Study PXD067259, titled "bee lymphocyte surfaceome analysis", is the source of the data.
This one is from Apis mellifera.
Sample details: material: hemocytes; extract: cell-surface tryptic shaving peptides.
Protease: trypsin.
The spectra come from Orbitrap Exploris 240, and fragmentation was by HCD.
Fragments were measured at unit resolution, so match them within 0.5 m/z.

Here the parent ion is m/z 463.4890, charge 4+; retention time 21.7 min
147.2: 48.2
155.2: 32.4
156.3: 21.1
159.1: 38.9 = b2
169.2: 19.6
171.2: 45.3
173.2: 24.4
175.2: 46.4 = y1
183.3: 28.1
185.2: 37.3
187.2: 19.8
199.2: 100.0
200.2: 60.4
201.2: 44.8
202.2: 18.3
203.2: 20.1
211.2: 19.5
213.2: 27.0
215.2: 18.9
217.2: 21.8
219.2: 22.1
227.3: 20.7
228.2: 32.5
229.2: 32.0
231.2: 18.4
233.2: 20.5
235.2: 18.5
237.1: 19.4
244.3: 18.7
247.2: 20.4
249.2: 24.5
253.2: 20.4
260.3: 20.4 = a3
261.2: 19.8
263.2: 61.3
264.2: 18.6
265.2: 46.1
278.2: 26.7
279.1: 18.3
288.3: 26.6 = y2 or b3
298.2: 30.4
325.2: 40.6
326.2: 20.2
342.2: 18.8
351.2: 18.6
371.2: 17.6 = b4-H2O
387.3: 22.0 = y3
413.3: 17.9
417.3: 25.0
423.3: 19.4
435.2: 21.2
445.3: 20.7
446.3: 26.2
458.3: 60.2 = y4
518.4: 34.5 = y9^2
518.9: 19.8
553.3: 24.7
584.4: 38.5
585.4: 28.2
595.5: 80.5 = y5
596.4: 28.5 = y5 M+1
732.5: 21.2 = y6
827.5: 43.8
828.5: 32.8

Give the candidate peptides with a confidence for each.
SAETSNILDSTHHAVIR - 0.99

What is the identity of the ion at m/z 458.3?
m/z 458.3 is labelled y4, which refers to the last 4 residues (AVIR), charge 1+.

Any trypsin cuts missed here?
No, none.

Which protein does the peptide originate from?
28S ribosomal protein S27, mitochondrial (LOC726673, A0A7M7GMS5), residues 102 to 118.